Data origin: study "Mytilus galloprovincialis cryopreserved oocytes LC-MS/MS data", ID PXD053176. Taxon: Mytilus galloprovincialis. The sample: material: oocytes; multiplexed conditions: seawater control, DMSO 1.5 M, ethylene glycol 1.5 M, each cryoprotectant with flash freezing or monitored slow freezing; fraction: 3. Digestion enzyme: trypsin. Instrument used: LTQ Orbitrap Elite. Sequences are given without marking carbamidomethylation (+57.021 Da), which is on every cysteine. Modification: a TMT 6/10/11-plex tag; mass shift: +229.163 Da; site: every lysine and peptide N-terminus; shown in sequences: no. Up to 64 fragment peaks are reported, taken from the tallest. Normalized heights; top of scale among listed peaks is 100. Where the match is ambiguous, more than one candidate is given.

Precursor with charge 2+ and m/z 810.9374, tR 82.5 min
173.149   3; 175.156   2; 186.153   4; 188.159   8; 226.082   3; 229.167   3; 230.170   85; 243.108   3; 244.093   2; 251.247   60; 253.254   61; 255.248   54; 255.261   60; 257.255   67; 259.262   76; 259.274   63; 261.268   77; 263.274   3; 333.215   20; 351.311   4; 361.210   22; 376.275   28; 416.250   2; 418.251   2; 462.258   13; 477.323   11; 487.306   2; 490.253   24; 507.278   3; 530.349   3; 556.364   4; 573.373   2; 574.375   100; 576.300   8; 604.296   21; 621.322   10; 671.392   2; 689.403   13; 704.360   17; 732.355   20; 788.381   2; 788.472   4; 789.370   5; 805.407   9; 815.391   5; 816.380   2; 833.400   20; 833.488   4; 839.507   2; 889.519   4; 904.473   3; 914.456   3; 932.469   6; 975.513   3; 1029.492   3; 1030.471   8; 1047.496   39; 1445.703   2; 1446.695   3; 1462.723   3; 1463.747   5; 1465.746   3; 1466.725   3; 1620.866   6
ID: MENQTVDPTK (99%)
Formula: C63[13C]8H119N15[15N]2O23S; Error: +0.5 ppm; Intensity explained: 45%; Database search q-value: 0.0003; Observed mass: 1619.860 Da; Order not fixed by the main ion series: none
Ions assigned:
ion	m/z
y1	376.275
y2	477.323
y3	574.375
y4	689.403
y5	788.472
y6	889.519
b1	361.210
b2	490.253
b3	604.296
b4	732.355
b5	833.400
b6	932.469
b7	1047.496
y3-18	556.364
y4-18	671.392
b5-18	815.391
b5-17	816.380
b6-18	914.456
b7-18	1029.492
b7-17	1030.471
a1	333.215
a2	462.258
a3	576.300
a4	704.360
a5	805.407
a6	904.473
precursor	1620.866
cleaved tag	230.170